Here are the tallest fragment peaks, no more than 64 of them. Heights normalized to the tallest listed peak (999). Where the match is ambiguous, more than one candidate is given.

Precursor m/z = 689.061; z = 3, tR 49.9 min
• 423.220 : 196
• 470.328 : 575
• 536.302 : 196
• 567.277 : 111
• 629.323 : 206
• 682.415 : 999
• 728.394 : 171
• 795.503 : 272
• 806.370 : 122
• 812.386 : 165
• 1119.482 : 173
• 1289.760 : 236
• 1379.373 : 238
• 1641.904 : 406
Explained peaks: 423.220 [int. IPDP], 470.328 [y_4], 682.415 [y_6], 795.503 [y_7], 812.386 [b_9-H2O]
Match: GGSPGDLFVVIEVIPDPILK
P(correct): 0.60
Alternatives: other 0.40

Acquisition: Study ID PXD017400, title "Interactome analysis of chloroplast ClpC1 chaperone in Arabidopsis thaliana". Source organism: Arabidopsis thaliana. Sample conditions: material: rosette leaf, StrepTactin affinity eluate. Enzymatic digestion was performed using trypsin. Data were collected on Q Exactive.